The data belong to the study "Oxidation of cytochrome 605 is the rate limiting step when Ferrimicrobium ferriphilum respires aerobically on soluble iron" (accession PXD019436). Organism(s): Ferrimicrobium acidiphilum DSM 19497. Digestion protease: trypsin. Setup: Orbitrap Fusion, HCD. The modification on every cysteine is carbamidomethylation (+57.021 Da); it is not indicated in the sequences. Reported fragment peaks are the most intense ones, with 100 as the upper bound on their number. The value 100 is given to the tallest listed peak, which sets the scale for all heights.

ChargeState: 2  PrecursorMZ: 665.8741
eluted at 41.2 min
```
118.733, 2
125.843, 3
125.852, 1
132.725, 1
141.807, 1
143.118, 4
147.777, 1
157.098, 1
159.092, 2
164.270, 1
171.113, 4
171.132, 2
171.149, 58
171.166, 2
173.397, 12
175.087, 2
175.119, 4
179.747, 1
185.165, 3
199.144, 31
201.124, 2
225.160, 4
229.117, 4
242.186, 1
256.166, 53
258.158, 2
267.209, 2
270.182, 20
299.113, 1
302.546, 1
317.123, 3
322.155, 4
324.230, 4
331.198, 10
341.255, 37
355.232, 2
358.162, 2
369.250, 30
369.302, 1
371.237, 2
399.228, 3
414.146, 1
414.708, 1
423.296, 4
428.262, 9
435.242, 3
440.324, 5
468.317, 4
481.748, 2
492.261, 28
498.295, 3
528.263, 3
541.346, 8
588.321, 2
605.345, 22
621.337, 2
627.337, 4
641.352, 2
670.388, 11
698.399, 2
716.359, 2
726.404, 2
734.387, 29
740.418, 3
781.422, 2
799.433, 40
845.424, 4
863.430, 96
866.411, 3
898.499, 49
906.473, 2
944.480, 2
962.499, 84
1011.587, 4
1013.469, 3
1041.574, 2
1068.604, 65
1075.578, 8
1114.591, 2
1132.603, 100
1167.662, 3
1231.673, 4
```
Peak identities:
* 175.119 = y1
* 322.155 = y2
* 435.242 = y3
* 492.261 = y4
* 605.345 = y5
* 734.387 = y6
* 863.430 = y7
* 962.499 = y8
* 481.748 = y8^2
* 1075.578 = y9
* 1132.603 = y10
* 1231.673 = y11
* 199.144 = b2
* 256.166 = b3
* 369.250 = b4
* 468.317 = b5
* 726.404 = b7
* 258.158 = y2-64
* 428.262 = y4-64
* 541.346 = y5-64
* 588.321 = y5-17
* 670.388 = y6-64
* 799.433 = y7-64
* 845.424 = y7-18
* 898.499 = y8-64
* 944.480 = y8-18
* 1011.587 = y9-64
* 1068.604 = y10-64
* 1114.591 = y10-18
* 171.149 = a2
* 341.255 = a4
* 440.324 = a5
* 143.118 = int GL-28
* 157.098 = int VG
* 171.113 = int GL
* 201.124 = int VE-28
* 229.117 = int VE
* 270.182 = int VGL
* 358.162 = int VEE
Rank 1: VVGLVEELGLM(+15.99)R (prob. 0.99)
PTMs: oxidation on M11
Mass error: +0.8 ppm
Backbone bonds with an ion: 11 of 11
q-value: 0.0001
From protein: Histidine--tRNA ligase (hisS, A0A0D8FTV4)
Species: Ferrimicrobium acidiphilum
Precursor neutral mass: 1329.734 Da
Order not fixed by the main ion series: none